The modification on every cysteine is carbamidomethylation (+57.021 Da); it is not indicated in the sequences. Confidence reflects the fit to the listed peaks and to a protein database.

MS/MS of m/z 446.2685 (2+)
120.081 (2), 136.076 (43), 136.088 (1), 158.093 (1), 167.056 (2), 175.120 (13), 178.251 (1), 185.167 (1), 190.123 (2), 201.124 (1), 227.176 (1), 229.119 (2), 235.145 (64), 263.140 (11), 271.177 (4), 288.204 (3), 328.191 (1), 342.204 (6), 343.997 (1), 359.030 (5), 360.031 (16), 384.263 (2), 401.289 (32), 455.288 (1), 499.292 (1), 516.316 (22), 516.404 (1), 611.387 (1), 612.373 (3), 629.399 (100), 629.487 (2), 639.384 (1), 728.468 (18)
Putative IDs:
#1 YVLDLLR 99%
Mods: none
Formula: C42H70N10O11
Calculated mass: 890.5226 Da
Share of listed intensity explained: 90%
Cleavages seen: 6 of 6
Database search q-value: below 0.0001
Protein match: Clustered mitochondria protein homolog (clu-1, P34466)
Location: 564-570
Protein's organism: Caenorhabditis elegans
Peak labels:
- immonium Y, 136.076
- y1-NH3, 158.093
- y1, 175.120
- int(LD-CO), 201.124
- int(LL), 227.176
- int(LD), 229.119
- a2, 235.145
- b2, 263.140
- y2-NH3, 271.177
- y2, 288.204
- int(LDL), 342.204
- y3-NH3, 384.263
- y3, 401.289
- int(LDLL), 455.288
- y4-NH3, 499.292
- y4, 516.316
- y5-H2O, 611.387
- y5-NH3, 612.373
- y5, 629.399
- y6, 728.468

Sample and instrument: Species: Caenorhabditis elegans. The sample: material: whole body; genotype: wild type; treatment: Pseudomonas lurida MYb11; time: 12 h post L4 (young adult); medium: peptone-free medium plates. Proteins were cut into peptides with trypsin. The instrument was Orbitrap Fusion Lumos, and the fragmentation method was HCD.